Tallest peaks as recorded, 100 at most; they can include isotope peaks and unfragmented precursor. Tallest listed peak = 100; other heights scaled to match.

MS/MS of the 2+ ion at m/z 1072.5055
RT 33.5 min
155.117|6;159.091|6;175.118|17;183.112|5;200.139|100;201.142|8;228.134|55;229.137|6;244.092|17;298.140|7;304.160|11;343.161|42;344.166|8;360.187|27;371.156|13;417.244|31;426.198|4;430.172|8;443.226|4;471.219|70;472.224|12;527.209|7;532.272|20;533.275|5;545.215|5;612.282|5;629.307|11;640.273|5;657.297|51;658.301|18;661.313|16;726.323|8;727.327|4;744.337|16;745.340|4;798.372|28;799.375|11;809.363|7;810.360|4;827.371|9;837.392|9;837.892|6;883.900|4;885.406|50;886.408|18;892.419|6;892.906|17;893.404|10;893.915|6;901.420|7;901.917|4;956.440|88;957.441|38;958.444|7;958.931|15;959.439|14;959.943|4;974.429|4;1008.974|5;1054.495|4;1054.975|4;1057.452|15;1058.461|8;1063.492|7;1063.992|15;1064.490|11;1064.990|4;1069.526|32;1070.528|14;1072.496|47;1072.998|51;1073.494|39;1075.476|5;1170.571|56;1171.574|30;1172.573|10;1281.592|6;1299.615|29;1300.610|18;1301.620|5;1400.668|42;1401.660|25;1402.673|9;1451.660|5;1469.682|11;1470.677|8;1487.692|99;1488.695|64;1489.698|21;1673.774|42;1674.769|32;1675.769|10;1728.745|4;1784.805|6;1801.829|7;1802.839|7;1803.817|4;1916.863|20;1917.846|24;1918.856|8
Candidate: [Carbamidomethyl]-AVDQWSTETIASHEDIER
Est. probability: 70%
Measured neutral mass: 2142.996 Da
Labelled peaks: W immonium = 159.091 | y1 = 175.118 | a2 = 200.139 | a2 iso1 = 201.142 | b2 = 228.134 | b2 iso1 = 229.137 | internal DQ = 244.092 | y2 = 304.160 | b3 = 343.161 | b3 iso1 = 344.166 | y3 = 417.244 | internal DQW = 430.172 | a4 = 443.226 | b4 = 471.219 | b4 iso1 = 472.224 | y4 = 532.272 | y4 iso1 = 533.275 | a5 = 629.307 | b5-NH3 = 640.273 | b5 = 657.297 | b5 iso1 = 658.301 | y5 = 661.313 | b6-H2O = 726.323 | b6-H2O iso1 = 727.327 | b6 = 744.337 | b6 iso1 = 745.340 | y6 = 798.372 | y6 iso1 = 799.375 | b7-H2O = 827.371 | y14++ = 837.392 | y14++ iso1 = 837.892 | y7 = 885.406 | y7 iso1 = 886.408 | y15-H2O++ = 892.419 | y15-NH3++ = 892.906 | y15-NH3++ iso1 = 893.404 | y15++ = 901.420 | y15++ iso1 = 901.917 | y8 = 956.440 | y8 iso1 = 957.441 | y8 iso2 = 958.444 | y16++ = 958.931 | y16++ iso1 = 959.439 | y16++ iso2 = 959.943 | b8 = 974.429 | b9-H2O = 1057.452 | b9-H2O iso1 = 1058.461 | precursor-H2O++ = 1063.492 | precursor-NH3++ = 1063.992 | precursor-NH3++ iso1 = 1064.490 | precursor-NH3++ iso2 = 1064.990 | y9 = 1069.526 | y9 iso1 = 1070.528 | precursor++ = 1072.496 | precursor++ iso1 = 1072.998 | precursor++ iso2 = 1073.494 | b9 = 1075.476 | y10 = 1170.571 | y10 iso1 = 1171.574 | y10 iso2 = 1172.573 | y11-H2O = 1281.592 | y11 = 1299.615 | y11 iso1 = 1300.610 | y11 iso2 = 1301.620 | y12 = 1400.668 | y12 iso1 = 1401.660 | y12 iso2 = 1402.673 | y13-H2O = 1469.682 | y13-H2O iso1 = 1470.677 | y13 = 1487.692 | y13 iso1 = 1488.695 | y13 iso2 = 1489.698 | y14 = 1673.774 | y14 iso1 = 1674.769 | y14 iso2 = 1675.769 | y15-NH3 = 1784.805 | y15 = 1801.829 | y15 iso1 = 1802.839 | y16 = 1916.863

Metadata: enzyme=trypsin. Fragmentation was carried out by HCD, with Q Exactive as the instrument.